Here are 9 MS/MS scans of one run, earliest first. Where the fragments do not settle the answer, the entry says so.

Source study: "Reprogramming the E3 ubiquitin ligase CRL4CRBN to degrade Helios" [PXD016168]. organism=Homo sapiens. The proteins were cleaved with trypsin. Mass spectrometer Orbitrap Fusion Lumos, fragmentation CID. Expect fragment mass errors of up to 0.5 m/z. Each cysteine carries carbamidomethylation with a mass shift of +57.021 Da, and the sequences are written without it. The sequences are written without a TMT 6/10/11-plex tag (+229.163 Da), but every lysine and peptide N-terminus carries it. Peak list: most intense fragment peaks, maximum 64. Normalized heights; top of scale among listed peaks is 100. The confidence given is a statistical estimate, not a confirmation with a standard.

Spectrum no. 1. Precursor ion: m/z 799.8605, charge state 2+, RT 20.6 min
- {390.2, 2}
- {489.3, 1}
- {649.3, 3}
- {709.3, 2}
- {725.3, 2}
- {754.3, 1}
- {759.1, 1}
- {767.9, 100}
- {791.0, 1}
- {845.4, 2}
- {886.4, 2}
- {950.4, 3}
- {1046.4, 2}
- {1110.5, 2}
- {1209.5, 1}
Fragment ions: y8 950.4, b1 +C 390.2, b2 +V 489.3, b3 +C 649.3, b5 +PV 845.4
Peptide call: CVCPVSNAM[Oxidation]CR (confidence 0.90)

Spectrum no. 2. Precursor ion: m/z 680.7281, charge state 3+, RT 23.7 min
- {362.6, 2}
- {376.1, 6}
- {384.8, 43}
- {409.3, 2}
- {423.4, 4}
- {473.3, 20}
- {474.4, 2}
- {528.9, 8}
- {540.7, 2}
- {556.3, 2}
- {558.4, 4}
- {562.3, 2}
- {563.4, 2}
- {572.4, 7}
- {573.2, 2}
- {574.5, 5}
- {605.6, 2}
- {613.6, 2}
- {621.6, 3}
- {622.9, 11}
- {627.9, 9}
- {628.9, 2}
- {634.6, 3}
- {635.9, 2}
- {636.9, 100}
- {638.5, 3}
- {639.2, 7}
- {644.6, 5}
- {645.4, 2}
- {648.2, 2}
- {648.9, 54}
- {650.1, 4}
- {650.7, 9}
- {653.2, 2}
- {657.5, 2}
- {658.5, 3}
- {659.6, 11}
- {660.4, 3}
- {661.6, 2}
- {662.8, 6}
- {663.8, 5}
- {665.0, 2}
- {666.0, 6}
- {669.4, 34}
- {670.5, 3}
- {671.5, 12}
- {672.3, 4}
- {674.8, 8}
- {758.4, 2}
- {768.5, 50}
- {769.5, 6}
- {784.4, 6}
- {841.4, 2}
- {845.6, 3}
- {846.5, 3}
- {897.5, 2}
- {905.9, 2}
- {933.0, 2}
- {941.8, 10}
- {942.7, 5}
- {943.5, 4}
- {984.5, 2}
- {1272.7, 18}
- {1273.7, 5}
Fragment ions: y2 +PK 473.3, y3 +T 574.5, y4 +P 671.5, y5 +P 768.5, y5²⁺ 384.8, y6 +E 897.5, y7 +S 984.5, b2 +KG 644.6, b3 +N 758.4, b4 +S 845.6, b4²⁺ 423.4, b6²⁺ +PN 528.9, b7²⁺ +S 572.4, b8 +E 1272.7, b8²⁺ 636.9, b11²⁺ +PPT 784.4, b8-H2O²⁺ 627.9, p-H2O³⁺ 674.8, y2 isotope 474.4, y5 isotope 769.5, b8 isotope 1273.7
Peptide call: KGNSPNSEPPTPK (confidence 0.99)

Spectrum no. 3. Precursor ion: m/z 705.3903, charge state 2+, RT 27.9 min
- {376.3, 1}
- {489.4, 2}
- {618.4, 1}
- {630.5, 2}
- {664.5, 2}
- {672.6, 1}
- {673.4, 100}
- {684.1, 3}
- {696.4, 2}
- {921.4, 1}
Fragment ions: y1 +K 376.3, y2 +L 489.4, y3 +E 618.4, b6 921.4, p-H2O²⁺ 696.4
Peptide call: SQAM[Oxidation]EELK (confidence 0.80); else SVNM[Oxidation]DELK (confidence 0.10)
More than one peptide fits the precursor and some of the fragments.

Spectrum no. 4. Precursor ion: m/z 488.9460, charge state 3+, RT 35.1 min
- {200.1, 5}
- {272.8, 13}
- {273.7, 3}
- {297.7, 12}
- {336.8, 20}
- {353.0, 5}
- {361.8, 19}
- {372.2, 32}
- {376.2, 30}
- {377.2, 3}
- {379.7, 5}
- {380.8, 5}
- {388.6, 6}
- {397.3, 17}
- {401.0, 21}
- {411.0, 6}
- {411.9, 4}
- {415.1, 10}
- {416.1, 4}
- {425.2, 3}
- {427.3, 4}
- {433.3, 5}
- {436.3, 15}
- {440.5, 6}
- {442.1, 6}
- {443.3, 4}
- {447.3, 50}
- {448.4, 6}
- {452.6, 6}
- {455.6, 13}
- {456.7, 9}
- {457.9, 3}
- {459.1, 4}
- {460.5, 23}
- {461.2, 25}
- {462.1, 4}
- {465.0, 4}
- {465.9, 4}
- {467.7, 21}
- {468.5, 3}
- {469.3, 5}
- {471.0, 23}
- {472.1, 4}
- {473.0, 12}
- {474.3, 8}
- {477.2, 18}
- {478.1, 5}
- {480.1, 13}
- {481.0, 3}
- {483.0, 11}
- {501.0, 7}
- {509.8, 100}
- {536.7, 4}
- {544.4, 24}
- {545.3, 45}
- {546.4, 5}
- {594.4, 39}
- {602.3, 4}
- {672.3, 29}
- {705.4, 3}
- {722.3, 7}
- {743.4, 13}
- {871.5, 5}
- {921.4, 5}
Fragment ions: y1 +K 376.2, y2 +A 447.3, y3 +M[Oxidation] 594.4, y3²⁺ 297.7, y4 +Q 722.3, y4²⁺ 361.8, y5²⁺ +A 397.3, y6²⁺ +Q 461.2, b4 544.4, b4²⁺ 272.8, b5 +Q 672.3, b5²⁺ 336.8, b6 +A 743.4, b6²⁺ 372.2, b7 +Q 871.5, b7²⁺ 436.3, b8²⁺ +M[Oxidation] 509.8, b9²⁺ +A 545.3, y4-NH3 705.4, p-H2O³⁺ 483.0, y1 isotope 377.2, y2 isotope 448.4
Peptide call: ASGVQAQM[Oxidation]AK (confidence 0.99)

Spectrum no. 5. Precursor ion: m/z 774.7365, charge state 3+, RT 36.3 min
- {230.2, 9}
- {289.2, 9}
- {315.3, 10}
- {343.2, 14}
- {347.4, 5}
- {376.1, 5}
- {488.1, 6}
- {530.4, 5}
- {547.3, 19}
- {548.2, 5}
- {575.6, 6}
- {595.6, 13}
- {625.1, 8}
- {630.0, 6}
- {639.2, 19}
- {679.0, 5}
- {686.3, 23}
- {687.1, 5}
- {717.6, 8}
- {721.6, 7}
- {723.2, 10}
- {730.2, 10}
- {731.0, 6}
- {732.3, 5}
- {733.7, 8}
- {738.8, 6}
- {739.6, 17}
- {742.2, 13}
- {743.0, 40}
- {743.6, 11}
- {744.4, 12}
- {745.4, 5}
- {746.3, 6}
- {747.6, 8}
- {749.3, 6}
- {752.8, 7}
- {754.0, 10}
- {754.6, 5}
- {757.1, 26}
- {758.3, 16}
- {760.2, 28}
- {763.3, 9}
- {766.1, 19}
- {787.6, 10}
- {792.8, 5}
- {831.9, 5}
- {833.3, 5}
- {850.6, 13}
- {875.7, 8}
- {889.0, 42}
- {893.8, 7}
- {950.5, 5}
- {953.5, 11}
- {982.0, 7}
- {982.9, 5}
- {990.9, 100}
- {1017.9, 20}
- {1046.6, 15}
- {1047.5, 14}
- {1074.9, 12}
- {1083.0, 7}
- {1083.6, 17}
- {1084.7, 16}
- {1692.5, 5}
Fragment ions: y2 +NR 289.2, y4 +EE 547.3, y6 +SD 749.3, y9 +PAE 1046.6, y16²⁺ 893.8, y18²⁺ +PP 990.9, b1 +L 343.2, b4²⁺ +PPR 347.4, b9²⁺ 595.6, b10²⁺ +S 639.2, b12²⁺ +PA 723.2, b13²⁺ +E 787.6, b15²⁺ +SD 889.0, b17²⁺ +EE 1017.9, b18²⁺ +N 1074.9, y6-NH3 732.3, b10-H2O²⁺ 630.0, a1 315.3, y4 isotope 548.2
Peptide call: LPPRQPTVASPAESDEENR (confidence 0.99)

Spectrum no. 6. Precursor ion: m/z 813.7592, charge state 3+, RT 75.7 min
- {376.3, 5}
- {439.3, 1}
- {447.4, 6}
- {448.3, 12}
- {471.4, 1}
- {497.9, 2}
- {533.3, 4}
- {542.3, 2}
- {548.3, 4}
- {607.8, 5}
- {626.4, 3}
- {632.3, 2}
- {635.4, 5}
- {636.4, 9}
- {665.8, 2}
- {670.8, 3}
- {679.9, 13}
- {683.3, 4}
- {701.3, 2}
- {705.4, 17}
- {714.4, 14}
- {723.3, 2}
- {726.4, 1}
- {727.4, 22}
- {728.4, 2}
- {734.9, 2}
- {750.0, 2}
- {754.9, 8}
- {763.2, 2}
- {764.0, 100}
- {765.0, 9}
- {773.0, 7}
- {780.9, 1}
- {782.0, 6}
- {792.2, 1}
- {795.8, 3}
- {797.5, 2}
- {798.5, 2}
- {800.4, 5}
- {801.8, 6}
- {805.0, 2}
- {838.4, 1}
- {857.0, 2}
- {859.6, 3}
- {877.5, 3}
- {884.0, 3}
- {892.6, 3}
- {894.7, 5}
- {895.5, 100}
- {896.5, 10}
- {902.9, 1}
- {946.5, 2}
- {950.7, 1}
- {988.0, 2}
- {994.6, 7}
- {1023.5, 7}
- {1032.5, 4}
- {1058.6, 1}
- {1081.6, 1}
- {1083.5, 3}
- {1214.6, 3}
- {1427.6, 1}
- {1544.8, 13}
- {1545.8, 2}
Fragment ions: y1 +K 376.3, y2 +A 447.4, y3 +T 548.3, y4 +S 635.4, y6 +PY 895.5, y6²⁺ 448.3, y7²⁺ +V 497.9, y8 +S 1081.6, b4 626.4, b5 +T 727.4, b9 1083.5, b10 +M 1214.6, b10²⁺ 607.8, b11²⁺ +G 636.4, b12²⁺ +S 679.9, b14 +SV 1544.8, b14²⁺ 773.0, b19²⁺ 1032.5, y6-H2O 877.5, y12-H2O²⁺ 705.4, b14-H2O²⁺ 764.0, b19-H2O²⁺ 1023.5, y12²⁺ or b13-H2O²⁺ 714.4, b5 isotope 728.4, y6 isotope 896.5, b14 isotope 1545.8
Peptide call: NNPATPSTAMGSSVPYSTAK (confidence 0.99)

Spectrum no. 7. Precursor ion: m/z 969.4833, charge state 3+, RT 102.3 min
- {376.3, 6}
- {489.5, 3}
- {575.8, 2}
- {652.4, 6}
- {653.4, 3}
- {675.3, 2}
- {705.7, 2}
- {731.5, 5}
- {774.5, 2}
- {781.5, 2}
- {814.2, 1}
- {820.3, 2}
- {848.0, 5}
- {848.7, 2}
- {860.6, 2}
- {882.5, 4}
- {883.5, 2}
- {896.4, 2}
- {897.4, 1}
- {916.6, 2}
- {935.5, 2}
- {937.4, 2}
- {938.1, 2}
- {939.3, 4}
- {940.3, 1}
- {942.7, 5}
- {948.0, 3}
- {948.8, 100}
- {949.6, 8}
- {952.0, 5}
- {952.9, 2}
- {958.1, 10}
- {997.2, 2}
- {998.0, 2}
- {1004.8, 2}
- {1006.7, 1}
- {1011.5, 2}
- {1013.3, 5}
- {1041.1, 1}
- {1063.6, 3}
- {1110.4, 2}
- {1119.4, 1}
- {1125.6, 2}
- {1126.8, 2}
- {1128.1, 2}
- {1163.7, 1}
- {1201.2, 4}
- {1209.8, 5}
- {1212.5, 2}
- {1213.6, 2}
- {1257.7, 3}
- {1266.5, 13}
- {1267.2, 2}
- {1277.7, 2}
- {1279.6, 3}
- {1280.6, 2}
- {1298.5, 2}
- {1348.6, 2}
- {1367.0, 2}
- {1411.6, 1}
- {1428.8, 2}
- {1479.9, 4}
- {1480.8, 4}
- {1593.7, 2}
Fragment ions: y1 +K 376.3, y2 +L 489.5, y3 +Y 652.4, y4 +E 781.5, y5 +T 882.5, y6 +E 1011.5, y7 +N 1125.6, y8 +S 1212.5, b10 1279.6, b12 +SI 1479.9, b14²⁺ +NT 848.0, b16²⁺ +SN 948.8, b20²⁺ 1209.8, b21²⁺ +L 1266.5, b12-H2O²⁺ 731.5, y3 isotope 653.4, y5 isotope 883.5, y7 isotope 1126.8, y8 isotope 1213.6, b10 isotope 1280.6, b12 isotope 1480.8
Peptide call: VSVM[Oxidation]GTDQSESINTSNETEYLK (confidence 0.90)

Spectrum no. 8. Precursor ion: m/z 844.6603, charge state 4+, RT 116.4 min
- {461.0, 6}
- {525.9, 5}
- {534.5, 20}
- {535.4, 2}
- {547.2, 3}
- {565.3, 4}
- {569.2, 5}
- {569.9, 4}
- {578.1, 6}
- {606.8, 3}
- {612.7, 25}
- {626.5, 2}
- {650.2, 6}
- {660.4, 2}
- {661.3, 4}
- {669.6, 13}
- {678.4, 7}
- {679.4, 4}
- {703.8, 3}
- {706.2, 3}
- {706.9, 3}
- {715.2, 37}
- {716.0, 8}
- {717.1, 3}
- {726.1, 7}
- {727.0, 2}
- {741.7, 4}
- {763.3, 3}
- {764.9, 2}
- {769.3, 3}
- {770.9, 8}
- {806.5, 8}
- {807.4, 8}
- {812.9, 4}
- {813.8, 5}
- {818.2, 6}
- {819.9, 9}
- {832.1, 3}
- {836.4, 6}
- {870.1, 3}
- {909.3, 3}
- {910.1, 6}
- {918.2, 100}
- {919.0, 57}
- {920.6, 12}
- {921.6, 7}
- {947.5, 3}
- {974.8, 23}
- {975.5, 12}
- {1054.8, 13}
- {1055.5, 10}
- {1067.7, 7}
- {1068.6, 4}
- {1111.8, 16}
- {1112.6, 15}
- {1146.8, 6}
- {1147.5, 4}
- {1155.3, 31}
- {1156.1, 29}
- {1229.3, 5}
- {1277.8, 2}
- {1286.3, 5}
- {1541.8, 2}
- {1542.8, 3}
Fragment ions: y8 947.5, y16²⁺ 918.2, y16³⁺ 612.7, y17²⁺ +L 974.8, y18²⁺ +C 1054.8, y19²⁺ +N 1111.8, y20²⁺ +S 1155.3, b3 +FTS 565.3, b4 +L 678.4, b5 +Q 806.5, b7 +NF 1067.7, b7²⁺ 534.5, b10²⁺ +SNC 715.2, b11 +L 1541.8, b4-H2O 660.4, b6 or b14²⁺ 920.6, b4 isotope 679.4, b7 isotope 1068.6
Peptide call: FTSLQNFSNCLPNSCTTQVPNHSLSHR (confidence 0.90)

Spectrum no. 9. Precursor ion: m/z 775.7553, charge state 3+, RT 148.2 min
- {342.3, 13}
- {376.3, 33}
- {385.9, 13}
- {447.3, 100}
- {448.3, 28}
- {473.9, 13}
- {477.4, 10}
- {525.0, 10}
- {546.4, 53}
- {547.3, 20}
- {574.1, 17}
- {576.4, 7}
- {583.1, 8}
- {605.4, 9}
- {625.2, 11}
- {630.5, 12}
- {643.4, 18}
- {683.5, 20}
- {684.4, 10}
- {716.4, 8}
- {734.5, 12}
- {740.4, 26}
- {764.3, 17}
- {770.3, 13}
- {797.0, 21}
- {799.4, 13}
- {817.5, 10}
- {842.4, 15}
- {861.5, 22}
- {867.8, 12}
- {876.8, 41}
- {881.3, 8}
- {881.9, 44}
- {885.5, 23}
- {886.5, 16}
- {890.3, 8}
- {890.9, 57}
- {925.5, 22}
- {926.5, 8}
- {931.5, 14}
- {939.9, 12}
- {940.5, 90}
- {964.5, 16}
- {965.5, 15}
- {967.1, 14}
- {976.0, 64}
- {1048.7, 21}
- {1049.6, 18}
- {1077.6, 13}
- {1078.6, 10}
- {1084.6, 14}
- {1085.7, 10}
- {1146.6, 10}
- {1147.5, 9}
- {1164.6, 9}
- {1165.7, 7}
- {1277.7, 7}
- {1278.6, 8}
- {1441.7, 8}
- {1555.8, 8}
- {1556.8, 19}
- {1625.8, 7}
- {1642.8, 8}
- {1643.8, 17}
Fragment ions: y1 +K 376.3, y2 +A 447.3, y3 +V 546.4, y4 +H 683.5, y4²⁺ 342.3, y5²⁺ +S 385.9, y6 +D 885.5, y7 +Y 1048.7, y7²⁺ 525.0, y9²⁺ +SL 625.2, y13²⁺ 842.4, b4 643.4, b6 +SS 817.5, b7 +F 964.5, b8 +L 1077.6, b9 +S 1164.6, b9²⁺ 583.1, b10 +L 1277.7, b12 +YD 1555.8, b13 +S 1642.8, b14²⁺ +H 890.9, b6-H2O 799.4, b9-H2O 1146.6, b10-H2O²⁺ 630.5, b13-NH3 1625.8, b14-H2O²⁺ 881.3, b15²⁺ or y15-H2O²⁺ 939.9, y2 isotope 448.3, y3 isotope 547.3, y4 isotope 684.4, y6 isotope 886.5, y7 isotope 1049.6, b8 isotope 1078.6, b9-H2O isotope 1147.5, b9 isotope 1165.7
Peptide call: AQVDSSFLSLYDSHVAK (confidence 0.99)